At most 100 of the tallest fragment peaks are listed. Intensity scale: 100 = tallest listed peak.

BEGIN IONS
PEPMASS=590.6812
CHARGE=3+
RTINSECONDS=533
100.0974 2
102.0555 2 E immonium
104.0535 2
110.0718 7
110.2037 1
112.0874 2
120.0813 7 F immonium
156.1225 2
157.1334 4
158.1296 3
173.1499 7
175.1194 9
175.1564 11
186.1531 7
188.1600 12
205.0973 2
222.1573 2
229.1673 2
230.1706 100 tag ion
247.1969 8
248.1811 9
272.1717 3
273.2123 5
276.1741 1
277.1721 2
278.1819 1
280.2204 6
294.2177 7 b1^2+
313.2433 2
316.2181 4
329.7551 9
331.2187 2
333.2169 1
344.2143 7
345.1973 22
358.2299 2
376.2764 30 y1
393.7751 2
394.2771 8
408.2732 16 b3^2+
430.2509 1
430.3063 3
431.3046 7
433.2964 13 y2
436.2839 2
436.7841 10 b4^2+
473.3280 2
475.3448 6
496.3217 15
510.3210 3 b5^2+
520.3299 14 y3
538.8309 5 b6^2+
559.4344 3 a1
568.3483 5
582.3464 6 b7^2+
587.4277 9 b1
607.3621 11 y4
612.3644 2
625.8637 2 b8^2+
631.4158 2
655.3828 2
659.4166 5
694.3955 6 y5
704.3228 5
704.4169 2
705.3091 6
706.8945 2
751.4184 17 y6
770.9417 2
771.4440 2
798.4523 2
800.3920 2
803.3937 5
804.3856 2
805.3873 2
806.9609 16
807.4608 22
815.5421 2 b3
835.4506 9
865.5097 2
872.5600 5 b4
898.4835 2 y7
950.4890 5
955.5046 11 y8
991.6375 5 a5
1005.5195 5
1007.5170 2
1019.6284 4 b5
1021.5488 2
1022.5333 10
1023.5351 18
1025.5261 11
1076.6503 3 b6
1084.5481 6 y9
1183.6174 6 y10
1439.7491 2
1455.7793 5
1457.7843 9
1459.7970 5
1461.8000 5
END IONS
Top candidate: [+229.1629]-K[+229.1629]VEGFGSSSGK[+229.1629]
Confidence in the match: near certain
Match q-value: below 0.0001 | Protein's organism: Danio rerio | Order not shown by the fragments: none

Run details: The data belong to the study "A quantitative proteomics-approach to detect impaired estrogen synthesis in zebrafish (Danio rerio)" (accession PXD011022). Source organism: Danio rerio. Sample conditions: material: testis; time: 21 days exposure. Proteins were proteolysed with trypsin. The data come from Q Exactive.